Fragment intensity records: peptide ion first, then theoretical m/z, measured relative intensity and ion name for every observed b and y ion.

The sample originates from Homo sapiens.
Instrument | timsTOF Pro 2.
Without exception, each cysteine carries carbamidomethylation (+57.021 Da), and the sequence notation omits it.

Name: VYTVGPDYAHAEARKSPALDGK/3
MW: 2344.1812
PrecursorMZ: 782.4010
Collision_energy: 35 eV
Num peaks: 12
690.373 81 y13^2+
725.892 80 y14^2+
807.423 52 y15^2+
913.463 75 y17^2+
921.960 100 b17^2+
941.974 54 y18^2+
991.508 70 y19^2+
1042.032 64 y20^2+
1042.600 66 y10
1071.534 60 b20^2+
1174.553 6 b11
1379.739 27 y13

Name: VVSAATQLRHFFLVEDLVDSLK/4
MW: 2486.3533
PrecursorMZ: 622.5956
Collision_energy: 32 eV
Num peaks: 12
260.197 100 y2
357.213 67 b4
428.250 38 b5
674.408 94 y6
735.914 60 b13^2+
785.449 72 b14^2+
789.435 77 y7
859.467 50 y14^2+
918.478 96 y8
1013.560 68 b18^2+
1030.562 72 y17^2+
1114.589 87 b20^2+

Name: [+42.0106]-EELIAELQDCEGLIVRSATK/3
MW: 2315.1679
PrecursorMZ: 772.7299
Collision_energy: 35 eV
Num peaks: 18
406.230 40 y4
527.271 37 b4
562.331 14 y5
598.308 38 b5
617.335 28 y11^2+
661.399 27 y6
674.848 35 y12^2+
738.877 33 y13^2+
774.483 27 y7
795.419 25 y14^2+
859.941 20 y15^2+
895.459 100 y16^2+
944.589 34 y9
952.001 32 y17^2+
1008.543 27 y18^2+
1073.065 27 y19^2+
1083.521 16 b9
1233.662 10 y11

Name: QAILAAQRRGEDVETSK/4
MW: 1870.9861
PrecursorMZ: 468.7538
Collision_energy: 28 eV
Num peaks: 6
234.145 100 y2
335.193 72 y3
464.235 50 y4
655.352 48 b12^2+
678.330 39 y6
780.410 62 y14^2+

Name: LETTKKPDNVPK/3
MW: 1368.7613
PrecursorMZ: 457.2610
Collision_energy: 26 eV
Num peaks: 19
243.134 46 b2
244.166 55 y2
335.182 48 y6^2+
351.213 45 b6^2+
457.253 77 b8^2+
457.277 33 y4
463.277 44 y8^2+
513.801 70 y9^2+
563.809 48 b10^2+
564.325 100 y10^2+
572.304 13 y5
573.324 9 b5
612.335 59 b11^2+
628.846 72 y11^2+
669.357 99 y6
701.419 40 b6
797.452 57 y7
798.472 42 b7
925.547 25 y8

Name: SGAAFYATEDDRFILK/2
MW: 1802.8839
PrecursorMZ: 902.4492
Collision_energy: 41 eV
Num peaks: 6
260.197 80 y2
434.203 100 b5
791.477 27 y6
1035.547 41 y8
1136.595 30 y9
1207.632 37 y10

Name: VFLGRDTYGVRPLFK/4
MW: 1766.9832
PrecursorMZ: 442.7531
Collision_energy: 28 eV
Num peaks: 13
294.181 24 y2
407.265 23 y3
490.290 36 y8^2+
505.259 5 b9^2+
540.814 100 y9^2+
660.419 16 y5
688.378 53 b6
704.888 38 y12^2+
761.430 61 y13^2+
789.425 16 b7
816.509 42 y7
979.572 5 y8
1080.620 23 y9

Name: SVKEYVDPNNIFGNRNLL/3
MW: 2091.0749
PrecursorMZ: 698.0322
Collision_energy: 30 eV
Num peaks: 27
315.203 30 b3
353.692 22 b6^2+
417.235 20 y7^2+
444.245 28 b4
459.732 59 b8^2+
515.330 36 y4
573.775 58 b10^2+
607.309 29 b5
629.373 30 y5
630.317 46 b11^2+
636.346 37 y11^2+
686.394 46 y6
693.860 30 y12^2+
703.851 18 b12^2+
706.377 25 b6
743.394 47 y13^2+
821.404 26 b7
833.463 100 y7
918.457 20 b8
924.455 3 b16^2+
946.547 46 y8
953.495 34 y16^2+
980.997 26 b17^2+
1032.500 19 b9
1060.590 31 y9
1146.543 9 b10
1259.627 14 b11

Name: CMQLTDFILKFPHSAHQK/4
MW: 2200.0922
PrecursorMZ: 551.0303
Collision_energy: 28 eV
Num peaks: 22
292.078 25 b2
402.709 44 y7^2+
420.137 53 b3
476.243 52 y8^2+
483.267 30 y4
533.221 85 b4
540.291 44 y9^2+
570.299 87 y5
596.833 100 y10^2+
634.269 32 b5
653.375 39 y11^2+
699.351 39 b11^2+
707.358 28 y6
726.909 43 y12^2+
749.296 44 b6
784.423 36 y13^2+
804.411 37 y7
834.946 45 y14^2+
891.489 43 y15^2+
896.364 21 b7
951.480 37 y8
1192.659 15 y10

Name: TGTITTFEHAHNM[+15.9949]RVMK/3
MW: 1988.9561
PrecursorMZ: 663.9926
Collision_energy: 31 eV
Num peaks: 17
260.124 42 b3
373.208 27 b4
474.256 34 b5
570.282 38 y9^2+
634.803 42 y10^2+
708.337 31 y11^2+
758.861 40 y12^2+
794.401 16 y6
809.385 100 y13^2+
865.927 26 y14^2+
916.451 77 y15^2+
922.433 46 b16^2+
944.961 27 y16^2+
988.473 22 b9
1002.497 7 y8
1139.556 30 y9
1268.599 22 y10

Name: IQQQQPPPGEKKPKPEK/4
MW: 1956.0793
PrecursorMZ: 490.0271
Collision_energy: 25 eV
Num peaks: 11
370.208 78 b3
498.267 52 b4
520.809 52 y9^2+
569.335 82 y10^2+
598.356 57 y5
617.861 80 y11^2+
626.326 51 b5
666.388 100 y12^2+
726.451 61 y6
1040.610 52 y9
1137.663 49 y10

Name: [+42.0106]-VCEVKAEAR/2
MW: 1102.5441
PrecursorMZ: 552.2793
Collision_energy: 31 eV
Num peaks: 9
246.156 5 y2
302.117 8 b2
375.199 10 y3
431.159 27 b3
446.236 11 y4
530.228 9 b4
574.331 100 y5
673.399 38 y6
929.440 6 b8

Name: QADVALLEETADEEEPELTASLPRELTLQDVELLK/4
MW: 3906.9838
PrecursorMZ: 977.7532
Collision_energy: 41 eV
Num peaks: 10
373.281 75 y3
502.324 38 y4
598.320 100 b6
711.404 71 b7
777.448 95 y13^2+
840.446 62 b8
963.549 63 y17^2+
1133.139 93 y20^2+
1197.660 50 y21^2+
1384.216 7 y24^2+